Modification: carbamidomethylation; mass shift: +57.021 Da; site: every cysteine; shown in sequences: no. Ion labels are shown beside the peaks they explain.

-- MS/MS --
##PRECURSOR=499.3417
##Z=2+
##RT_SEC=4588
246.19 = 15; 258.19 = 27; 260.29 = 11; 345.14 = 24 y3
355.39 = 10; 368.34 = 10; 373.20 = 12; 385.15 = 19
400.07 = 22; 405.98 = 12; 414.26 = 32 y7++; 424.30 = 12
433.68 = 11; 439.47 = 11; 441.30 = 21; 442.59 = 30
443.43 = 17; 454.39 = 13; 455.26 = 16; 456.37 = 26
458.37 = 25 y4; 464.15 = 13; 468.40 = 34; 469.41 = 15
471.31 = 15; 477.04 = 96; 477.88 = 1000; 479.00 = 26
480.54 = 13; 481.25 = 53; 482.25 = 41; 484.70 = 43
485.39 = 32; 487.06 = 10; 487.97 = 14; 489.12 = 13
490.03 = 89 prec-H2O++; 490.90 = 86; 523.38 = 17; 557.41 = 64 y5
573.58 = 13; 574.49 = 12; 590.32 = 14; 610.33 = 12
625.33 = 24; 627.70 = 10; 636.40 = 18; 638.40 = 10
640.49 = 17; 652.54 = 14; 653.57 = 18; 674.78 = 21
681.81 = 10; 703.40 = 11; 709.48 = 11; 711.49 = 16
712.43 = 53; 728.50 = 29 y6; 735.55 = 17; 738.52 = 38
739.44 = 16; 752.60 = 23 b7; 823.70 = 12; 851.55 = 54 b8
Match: LGVK(+43.01)VLVVK (prob. 90%)
Theoretical neutral mass: 996.6696 Da
Matched intensity: 13%
Bonds covered: 7 of 8
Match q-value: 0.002
Protein's organism: Bacillus subtilis
Precursor neutral mass: 996.669 Da
Order taken from the database: L1-G2

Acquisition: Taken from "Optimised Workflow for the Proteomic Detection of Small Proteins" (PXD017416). Sample from Bacillus subtilis subsp. subtilis str. 168. Cells sonicated; optional small-protein enrichment on 8.5 nm pore styrene-divinylbenzene resin; TCEP/iodoacetamide; digestion with trypsin, Lys-C or Arg-C (RapiGest in main experiment); C18 tips; nanoLC C18 20 cm; top20 CID on Orbitrap Elite or top10 HCD on Q Exactive. Conditions of this sample: strain: 168 trp+; material: cells; extract: Lys-C digest; method: LTQ Orbitrap Elite, CID. Peptides were produced with trypsin as the protease. Fragmentation used: CID. MS2 resolution: low (0.5 m/z tolerance).